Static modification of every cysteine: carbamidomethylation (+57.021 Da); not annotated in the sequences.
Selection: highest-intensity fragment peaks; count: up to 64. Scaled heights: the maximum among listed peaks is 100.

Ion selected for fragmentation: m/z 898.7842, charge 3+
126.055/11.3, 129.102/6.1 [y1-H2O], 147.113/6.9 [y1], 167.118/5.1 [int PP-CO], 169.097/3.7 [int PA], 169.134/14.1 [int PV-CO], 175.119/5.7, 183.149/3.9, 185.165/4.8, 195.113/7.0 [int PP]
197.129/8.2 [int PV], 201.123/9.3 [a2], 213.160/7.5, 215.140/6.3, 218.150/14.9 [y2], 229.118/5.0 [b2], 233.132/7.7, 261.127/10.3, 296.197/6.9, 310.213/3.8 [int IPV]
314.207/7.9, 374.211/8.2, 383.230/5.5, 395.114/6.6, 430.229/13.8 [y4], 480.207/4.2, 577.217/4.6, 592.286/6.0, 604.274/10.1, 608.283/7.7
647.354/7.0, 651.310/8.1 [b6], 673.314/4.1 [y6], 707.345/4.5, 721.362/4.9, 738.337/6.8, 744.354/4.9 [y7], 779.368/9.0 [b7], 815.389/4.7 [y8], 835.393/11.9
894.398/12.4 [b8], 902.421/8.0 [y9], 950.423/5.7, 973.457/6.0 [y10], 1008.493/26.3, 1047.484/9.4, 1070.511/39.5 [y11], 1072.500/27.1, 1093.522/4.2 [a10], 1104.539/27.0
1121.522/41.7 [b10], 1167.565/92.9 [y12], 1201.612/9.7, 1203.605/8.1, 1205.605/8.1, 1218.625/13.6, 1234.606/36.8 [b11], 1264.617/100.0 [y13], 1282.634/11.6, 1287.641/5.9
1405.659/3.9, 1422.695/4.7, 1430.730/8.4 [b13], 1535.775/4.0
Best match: DLADVHQDLNIPVPPPASAANEPN[Deamidated]AK - 98%
PTMs: deamidation on N24
Formula: C117H184N32O41
Theoretical neutral mass: 2693.3297 Da
Backbone bonds with an ion: 17 of 25
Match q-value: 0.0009
From protein: Proteasome activator complex subunit 3 isoform X1 (LOC118268860, A0A9R0D430)
Protein's organism: Spodoptera frugiperda
Neutral mass: 2693.331 Da

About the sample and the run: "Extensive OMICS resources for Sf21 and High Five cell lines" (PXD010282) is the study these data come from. Species listed for the study: Spodoptera frugiperda and Trichoplusia ni. Sample conditions: strain: Sf21; material: cells; extract: tryptic peptides, high pH reversed-phase prefractionated; method: MaxQuant Andromeda peak list, HCD FTMS. The protein sample was treated with trypsin for digestion. The software merged each recognised isotope cluster into one peak at charge 1.